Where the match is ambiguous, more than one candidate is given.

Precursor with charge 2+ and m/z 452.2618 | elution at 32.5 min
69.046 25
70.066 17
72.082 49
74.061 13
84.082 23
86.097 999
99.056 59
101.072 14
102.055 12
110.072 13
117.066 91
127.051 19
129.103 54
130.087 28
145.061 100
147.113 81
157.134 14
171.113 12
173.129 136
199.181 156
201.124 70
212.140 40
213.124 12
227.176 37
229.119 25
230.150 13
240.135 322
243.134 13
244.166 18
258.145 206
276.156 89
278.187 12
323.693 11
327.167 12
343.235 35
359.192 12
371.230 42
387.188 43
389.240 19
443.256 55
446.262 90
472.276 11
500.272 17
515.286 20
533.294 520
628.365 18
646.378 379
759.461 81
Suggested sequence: GSLISGLEK
Probability correct: 99%
Monoisotopic mass: 902.5073 Da
Precursor error: +1.9 ppm
Stretches of unproven order: G1-S2
Annotation: Imm-K-NH3 84.082, Imm-L/I 86.097, Imm-E 102.055, a2 117.066, b2-H2O 127.051, y1-H2O 129.103, y1-NH3 130.087, b2 145.061, y1 147.113, int GL 171.113, int SL-CO 173.129, int LI-CO 199.181, int SL 201.124, int LI 227.176, a3 230.150, b3-H2O 240.135, int LE 243.134, b3 258.145, y2 276.156, y6 2+ 323.693, a4 343.235, b4 371.230, int SGLE 387.188, y3 389.240, p-H2O 2+ 443.256, y4 446.262, b6 515.286, y5 533.294, b7 628.365, y6 646.378, y7 759.461

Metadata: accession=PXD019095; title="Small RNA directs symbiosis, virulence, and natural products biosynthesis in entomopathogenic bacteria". The sample analysed here came from Photorhabdus laumondii. Enzymatic digestion was performed using trypsin. Acquired on Q Exactive.